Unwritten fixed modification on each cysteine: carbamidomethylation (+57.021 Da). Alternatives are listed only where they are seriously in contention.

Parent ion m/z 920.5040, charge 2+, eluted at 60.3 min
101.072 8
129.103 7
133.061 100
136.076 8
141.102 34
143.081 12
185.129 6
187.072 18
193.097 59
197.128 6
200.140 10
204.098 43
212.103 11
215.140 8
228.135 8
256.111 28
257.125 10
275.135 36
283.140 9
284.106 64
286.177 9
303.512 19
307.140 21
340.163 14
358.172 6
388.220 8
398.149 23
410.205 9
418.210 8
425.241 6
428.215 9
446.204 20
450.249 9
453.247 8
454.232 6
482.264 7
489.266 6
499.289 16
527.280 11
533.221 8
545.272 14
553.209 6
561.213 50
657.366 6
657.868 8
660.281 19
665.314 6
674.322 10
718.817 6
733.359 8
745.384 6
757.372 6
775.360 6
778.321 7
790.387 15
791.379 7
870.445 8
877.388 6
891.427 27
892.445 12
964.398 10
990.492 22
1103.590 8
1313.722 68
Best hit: GAVEGLPLLVTGPADFQR
Probability: 90%
Molecular formula: C83H134N22O25 | Error: +2.4 ppm | Backbone bonds with an ion: 8 of 17
Identified fragments: 450.249 [y3+], 733.359 [y6+], 790.387 [y7+], 891.427 [y8+], 990.492 [y9+], 1103.590 [y10+], 1313.722 [y12+], 657.366 [y12++], 228.135 [b3+], 527.280 [b6+], 101.072 [a2+], 200.140 [a3+], 499.289 [a6+], 657.868 [y12++ iso1]

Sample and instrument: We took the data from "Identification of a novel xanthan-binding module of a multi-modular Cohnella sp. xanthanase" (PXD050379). The sample under study is from Cohnella sp. The sample: strain: 56 VKM B-36720; genome: JAZDQE000000000; material: culture supernatant (secretome); extract: in-gel tryptic digest. Proteolysis was carried out with trypsin. The instrument in this experiment was Q Exactive HF; ions were fragmented by HCD.